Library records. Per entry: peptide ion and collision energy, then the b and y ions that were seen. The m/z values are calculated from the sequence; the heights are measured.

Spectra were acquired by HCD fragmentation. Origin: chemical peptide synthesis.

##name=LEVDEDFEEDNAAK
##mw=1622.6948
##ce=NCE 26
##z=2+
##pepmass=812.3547
m/e,Abundance [%],Annotation
147.113,4,y1+
218.150,6,y2+
243.134,100,b2+
289.187,3,y3+
342.202,12,b3+
403.230,9,y4+
457.229,10,b4+
518.257,10,y5+
584.244,2,y10++
586.272,5,b5+
647.299,17,y6+
691.291,13,y12++
701.299,7,b6+
755.813,2,y13++
776.342,30,y7+
848.367,2,b7+
923.411,32,y8+
977.410,2,b8+
1038.438,40,y9+
1167.480,25,y10+
1282.507,50,y11+
1381.575,35,y12+
1510.618,2,y13+

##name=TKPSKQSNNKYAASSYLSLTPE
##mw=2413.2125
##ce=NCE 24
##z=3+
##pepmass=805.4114
m/e,Abundance [%],Annotation
230.150,3,b2+
245.113,100,y2+
346.161,9,y3+
878.437,2,b16++
934.979,5,b17++
978.495,6,b18++
1035.037,13,b19++
1085.561,67,b20++
1093.042,2,y20++

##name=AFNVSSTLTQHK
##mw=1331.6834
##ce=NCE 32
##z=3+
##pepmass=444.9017
m/e,Abundance [%],Annotation
147.113,12,y1+
219.113,25,b2+
257.143,2,y4++
284.172,32,y2+
313.685,3,y5++
333.156,10,b3+
364.208,6,y6++
407.725,9,y7++
412.230,8,y3+
432.224,2,b4+
451.241,20,y8++
500.775,9,y9++
513.278,42,y4+
557.796,7,y10++
626.362,27,y5+
631.330,2,y11++
727.410,24,y6+
814.442,35,y7+
901.474,100,y8+
1000.542,7,y9+

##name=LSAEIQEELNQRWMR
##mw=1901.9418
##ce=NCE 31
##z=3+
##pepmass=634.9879
m/e,Abundance [%],Annotation
175.119,15,y1+
201.123,23,b2+
306.159,1,y2+
401.203,12,b4+
445.724,4,y6++
492.239,4,y3+
502.266,10,y7++
514.287,2,b5+
566.788,13,y8++
631.309,29,y9++
648.340,1,y4+
695.338,67,y10++
751.880,74,y11++
816.402,51,y12++
851.920,100,y13++
895.436,100,y14++
900.431,9,b8+

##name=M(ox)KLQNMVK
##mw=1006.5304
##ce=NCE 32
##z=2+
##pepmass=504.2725
m/e,Abundance [%],Annotation
147.113,100,y1+
246.181,36,y2+
276.138,40,b2+
316.165,14,b5++
377.222,16,y3+
381.685,7,b6++
389.222,31,b3+
430.755,23,y7++
491.265,40,y4+
619.323,87,y5+
631.323,31,b5+
762.364,30,b6+
860.502,29,y7+

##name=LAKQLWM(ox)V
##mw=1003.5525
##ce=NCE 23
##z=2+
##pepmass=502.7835
m/e,Abundance [%],Annotation
118.086,55,y1+
185.128,40,b2+
265.122,68,y2+
444.244,100,b7++
451.201,56,y3+
554.366,39,b5+
740.445,52,b6+
820.439,85,y6+
891.476,49,y7+

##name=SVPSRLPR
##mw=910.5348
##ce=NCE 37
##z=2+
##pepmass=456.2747
m/e,Abundance [%],Annotation
175.119,18,y1+
187.108,14,b2+
271.182,2,y4++
272.172,11,y2+
314.698,2,y5++
363.224,100,y6++
385.256,10,y3+
412.759,7,y7++
527.294,5,b5+
628.389,3,y5+
640.378,2,b6+
725.442,31,y6+
737.430,2,b7+

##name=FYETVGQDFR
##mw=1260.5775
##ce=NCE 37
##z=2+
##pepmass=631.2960
m/e,Abundance [%],Annotation
175.119,15,y1+
311.139,28,b2+
322.187,100,y2+
437.214,5,y3+
440.182,3,b3+
541.229,2,b4+
565.273,5,y4+
622.294,59,y5+
721.363,28,y6+
822.410,54,y7+
951.453,61,y8+
1114.516,10,y9+

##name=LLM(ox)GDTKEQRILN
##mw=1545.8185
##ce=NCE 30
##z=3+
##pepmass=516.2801
m/e,Abundance [%],Annotation
133.061,10,y1+
227.175,17,b2+
246.145,2,y2+
374.211,2,b3+
450.767,3,y7++
501.291,18,y8++
515.330,2,y4+
546.259,2,b5+
558.804,2,y9++
587.315,26,y10++
594.806,8,b10++
643.389,4,y5+
651.348,2,b11++
660.832,100,y11++
707.890,2,b12++
717.375,34,y12++
772.431,9,y6+
900.526,2,y7+
1001.574,3,y8+
1173.622,1,y10+

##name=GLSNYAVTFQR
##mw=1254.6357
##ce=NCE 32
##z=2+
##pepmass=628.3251
m/e,Abundance [%],Annotation
171.113,23,b2+
175.119,12,y1+
258.145,7,b3+
303.178,7,y2+
372.188,3,b4+
442.735,1,y7++
450.246,17,y3+
535.251,7,b5+
543.272,1,y9++
551.294,64,y4+
606.288,2,b6+
650.362,64,y5+
721.399,100,y6+
884.462,37,y7+
998.505,16,y8+
1085.537,27,y9+

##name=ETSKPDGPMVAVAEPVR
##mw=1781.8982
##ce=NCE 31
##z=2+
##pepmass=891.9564
m/e,Abundance [%],Annotation
175.119,3,y1+
231.098,1,b2+
371.240,9,y3+
500.283,2,y4+
543.277,1,b5+
571.320,4,y5+
658.304,3,b6+
669.348,9,y13++
670.388,2,y6+
733.395,8,y14++
741.425,10,y7+
776.911,4,y15++
827.435,2,y16++
840.494,3,y8+
1068.587,10,y10+
1125.609,33,y11+
1240.635,7,y12+
1337.688,100,y13+
1552.815,1,y15+

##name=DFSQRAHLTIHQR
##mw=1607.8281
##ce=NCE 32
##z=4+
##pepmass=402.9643
m/e,Abundance [%],Annotation
175.119,41,y1+
220.622,36,y3++
263.103,7,b2+
302.175,1,y7+++
303.178,49,y2+
327.688,11,y5++
377.888,2,y9+++
384.230,18,y6++
420.574,10,y10+++
421.699,5,b7++
436.227,1,b11+++
440.236,99,y3+
449.585,70,y11+++
452.759,6,y7++
478.241,3,b8++
488.278,3,y8++
498.608,5,y12+++
528.765,2,b9++
553.320,68,y4+
566.328,3,y9++
630.358,5,y10++
634.294,2,b5+
654.368,100,y5+
673.874,9,y11++
705.331,3,b6+
767.452,23,y6+
842.390,2,b7+
904.511,2,y7+

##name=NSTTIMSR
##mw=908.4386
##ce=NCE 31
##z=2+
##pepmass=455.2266
m/e,Abundance [%],Annotation
175.119,24,y1+
202.082,23,b2+
262.151,12,y2+
393.191,61,y3+
506.276,51,y4+
607.323,100,y5+
708.371,79,y6+
795.403,19,y7+

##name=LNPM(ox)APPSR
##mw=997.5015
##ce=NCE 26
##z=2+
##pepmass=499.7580
m/e,Abundance [%],Annotation
228.134,6,b2+
386.195,100,y7++
443.216,2,y8++
456.257,7,y4+
527.294,5,y5+
674.329,2,y6+
771.382,14,y7+